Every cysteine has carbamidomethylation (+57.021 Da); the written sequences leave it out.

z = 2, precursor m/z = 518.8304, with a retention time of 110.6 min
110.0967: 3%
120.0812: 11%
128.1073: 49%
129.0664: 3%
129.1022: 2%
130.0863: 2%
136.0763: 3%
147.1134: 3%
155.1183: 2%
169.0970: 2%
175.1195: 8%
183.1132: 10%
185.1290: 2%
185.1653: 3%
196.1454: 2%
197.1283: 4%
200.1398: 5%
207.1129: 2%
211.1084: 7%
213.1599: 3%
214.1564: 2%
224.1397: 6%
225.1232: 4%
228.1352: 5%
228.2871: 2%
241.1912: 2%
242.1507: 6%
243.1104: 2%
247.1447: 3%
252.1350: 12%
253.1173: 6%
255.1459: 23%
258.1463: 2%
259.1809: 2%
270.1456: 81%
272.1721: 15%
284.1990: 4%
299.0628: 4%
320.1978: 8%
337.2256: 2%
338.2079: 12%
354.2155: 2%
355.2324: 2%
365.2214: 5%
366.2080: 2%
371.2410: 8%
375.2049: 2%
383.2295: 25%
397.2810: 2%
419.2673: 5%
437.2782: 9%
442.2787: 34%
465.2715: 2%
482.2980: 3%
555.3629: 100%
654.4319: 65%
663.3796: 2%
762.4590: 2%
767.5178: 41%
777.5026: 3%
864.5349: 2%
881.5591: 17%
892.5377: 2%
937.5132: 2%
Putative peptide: [+42.0106]-LNLVLAVPR (prob. 55%); alternatively another sequence or form (prob. 45%)
Marked peaks:
mz,ion
555.3629,y5
270.1456,b2
654.4319,y6
128.1073,a1
767.5178,y7
442.2787,y4
383.2295,b3
255.1459,y2-NH3
881.5591,y8
272.1721,y2
252.1350,b2-H2O
175.1195,y1
371.2410,y3
242.1507,a2
253.1173,b2-NH3
200.1398,internal NL-CO
228.1352,internal NL
365.2214,b3-H2O
284.1990,internal VLA
197.1283,internal VP
185.1653,internal LV-CO
482.2980,b4
213.1599,internal LV
355.2324,a3
397.2810,internal LVLA
354.2155,y3-NH3
465.2715,b4-NH3
185.1290,internal LA
864.5349,y8-NH3

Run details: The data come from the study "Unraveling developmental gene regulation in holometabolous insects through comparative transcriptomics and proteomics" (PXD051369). Taxonomy: Bombyx mori. The sample: material: whole animal; time: pupa, day 3 post-pupation; stage: pupa. Enzyme: trypsin. Instrument = Orbitrap Exploris 480; fragmentation = HCD.